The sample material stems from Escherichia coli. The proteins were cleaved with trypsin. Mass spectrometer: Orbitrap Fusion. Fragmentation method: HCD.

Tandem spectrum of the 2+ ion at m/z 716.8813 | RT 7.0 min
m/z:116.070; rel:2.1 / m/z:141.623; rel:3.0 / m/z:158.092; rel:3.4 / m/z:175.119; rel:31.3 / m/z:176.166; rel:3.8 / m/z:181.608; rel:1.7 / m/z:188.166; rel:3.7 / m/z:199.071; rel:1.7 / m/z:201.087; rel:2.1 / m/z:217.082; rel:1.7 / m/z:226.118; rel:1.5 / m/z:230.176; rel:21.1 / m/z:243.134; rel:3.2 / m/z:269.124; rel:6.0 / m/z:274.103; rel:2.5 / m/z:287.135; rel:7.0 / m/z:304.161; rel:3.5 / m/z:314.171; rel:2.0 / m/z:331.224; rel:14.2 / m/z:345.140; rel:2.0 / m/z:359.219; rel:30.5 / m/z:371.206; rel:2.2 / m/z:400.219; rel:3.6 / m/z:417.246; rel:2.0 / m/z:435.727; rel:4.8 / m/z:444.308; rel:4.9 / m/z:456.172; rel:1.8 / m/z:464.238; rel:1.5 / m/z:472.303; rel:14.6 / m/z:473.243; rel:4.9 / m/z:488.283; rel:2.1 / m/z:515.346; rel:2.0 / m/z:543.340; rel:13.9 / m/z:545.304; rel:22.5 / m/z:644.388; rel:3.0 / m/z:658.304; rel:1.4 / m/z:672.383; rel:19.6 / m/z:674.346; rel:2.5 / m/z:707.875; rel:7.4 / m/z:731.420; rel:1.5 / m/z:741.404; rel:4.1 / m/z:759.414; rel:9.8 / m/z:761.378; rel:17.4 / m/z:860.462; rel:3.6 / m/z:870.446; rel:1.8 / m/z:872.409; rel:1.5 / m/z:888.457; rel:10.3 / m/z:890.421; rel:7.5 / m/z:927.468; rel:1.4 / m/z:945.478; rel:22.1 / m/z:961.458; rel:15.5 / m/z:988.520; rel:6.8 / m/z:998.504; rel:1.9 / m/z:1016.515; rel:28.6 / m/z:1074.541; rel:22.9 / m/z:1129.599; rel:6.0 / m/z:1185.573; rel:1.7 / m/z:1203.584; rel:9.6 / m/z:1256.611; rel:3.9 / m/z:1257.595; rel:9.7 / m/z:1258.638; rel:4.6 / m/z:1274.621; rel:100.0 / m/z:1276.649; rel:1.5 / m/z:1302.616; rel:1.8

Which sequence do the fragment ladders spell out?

Precursor m/z 716.8813, charge 2+, neutral mass 1431.748 Da.

y ions, from the C-terminus, starting at water plus a proton (19.018):
y1 175.119: +156.101 = R
y2 304.161: +129.042 = E
y3 417.246: +113.085 = L/I
y4 488.283: +71.037 = A
y5 545.304: +57.021 = G
y6 674.346: +129.042 = E
y7 761.378: +87.032 = S
y8 890.421: +129.043 = E
y9 961.458: +71.037 = A
y10 1074.541: +113.083 = L/I
From the final y ion to the full peptide (MH+): 358.21 = E with the terminal +229.16

The b ladder begins at 1.007 (a proton) and is read from the N-terminus:
b2 472.303: +471.296 = a gap that fits E + L/I, after taking off the terminal +229.16 (order open)
b3 543.340: +71.037 = A
b4 672.383: +129.043 = E
b5 759.414: +87.031 = S
b6 888.457: +129.043 = E
b7 945.478: +57.021 = G
b8 1016.515: +71.037 = A
b9 1129.599: +113.084 = L/I
b10 1258.638: +129.039 = E
From the end of the b ladder to the whole peptide (MH+, less water): 156.11 = R

Match: [TMT6plex]-ELAESEGAIER, calculated mass 1431.741 Da. The steps do not tell L from I, so the letters chosen there are not shown by the ladders.

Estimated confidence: 0.99
What each peak is: {"175.119": "y1", "304.161": "y2", "417.246": "y3", "488.283": "y4", "545.304": "y5", "674.346": "y6", "761.378": "y7", "890.421": "y8", "961.458": "y9", "1074.541": "y10", "472.303": "b2", "543.340": "b3", "672.383": "b4", "759.414": "b5", "888.457": "b6", "945.478": "b7", "1016.515": "b8", "1129.599": "b9", "1258.638": "b10", "158.092": "y1-NH3", "287.135": "y2-NH3", "400.219": "y3-NH3", "872.409": "y8-H2O", "741.404": "b5-H2O", "870.446": "b6-H2O", "927.468": "b7-H2O", "998.504": "b8-H2O", "444.308": "a2", "515.346": "a3", "731.420": "a5", "860.462": "a6", "988.520": "a8", "707.875": "parent-H2O²⁺", "199.071": "ES-H2O internal", "201.087": "AE internal", "217.082": "ES internal", "243.134": "IE internal", "274.103": "SEG internal", "314.171": "LAE internal", "345.140": "SEGA internal"}